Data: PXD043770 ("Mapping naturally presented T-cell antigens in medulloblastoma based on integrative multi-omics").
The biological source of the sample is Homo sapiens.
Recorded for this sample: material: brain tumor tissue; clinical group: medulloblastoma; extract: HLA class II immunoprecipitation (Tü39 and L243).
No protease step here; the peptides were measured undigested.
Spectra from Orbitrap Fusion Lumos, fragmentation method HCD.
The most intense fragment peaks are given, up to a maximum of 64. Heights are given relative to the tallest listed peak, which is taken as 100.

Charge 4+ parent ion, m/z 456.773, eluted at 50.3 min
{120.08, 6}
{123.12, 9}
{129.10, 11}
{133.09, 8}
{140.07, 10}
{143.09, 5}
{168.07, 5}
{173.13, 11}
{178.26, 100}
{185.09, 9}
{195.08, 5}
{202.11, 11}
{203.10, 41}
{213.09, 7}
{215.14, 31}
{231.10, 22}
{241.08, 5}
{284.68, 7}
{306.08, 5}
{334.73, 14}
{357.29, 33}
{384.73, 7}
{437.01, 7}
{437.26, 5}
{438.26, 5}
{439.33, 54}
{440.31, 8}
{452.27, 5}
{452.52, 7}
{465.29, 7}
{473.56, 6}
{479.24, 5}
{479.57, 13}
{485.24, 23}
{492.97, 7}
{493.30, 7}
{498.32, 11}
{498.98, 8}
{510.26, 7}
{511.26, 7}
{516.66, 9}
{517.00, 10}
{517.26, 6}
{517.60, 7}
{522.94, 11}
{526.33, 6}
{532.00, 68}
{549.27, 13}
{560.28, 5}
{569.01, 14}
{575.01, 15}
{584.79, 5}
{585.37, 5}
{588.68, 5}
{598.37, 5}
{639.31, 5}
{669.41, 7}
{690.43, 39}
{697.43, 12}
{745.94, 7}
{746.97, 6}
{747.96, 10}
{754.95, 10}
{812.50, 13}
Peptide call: TETVLRQAIAERIKPV
Confidence: 90%
Modifications: none; Share of listed intensity explained: 29%; Cleavages seen: 6 of 15; Protein match: Elongation factor 2 (EEF2, P13639); Position in protein: 139-154; Protein's organism: Homo sapiens; Measured neutral mass: 1823.063 Da; Order taken from the database: L5-I9, A10-K14, P15-V16
Identified fragments:
y2	215.14
y7	812.50
y12 2+	697.43
y12 3+	465.29
y13 2+	746.97
y13 3+	498.32
y14 3+	532.00
y15 3+	575.01
b2	231.10
b2-H2O	213.09
a2	203.10
precursor-H2O 4+	452.27
precursor-NH3 4+	452.52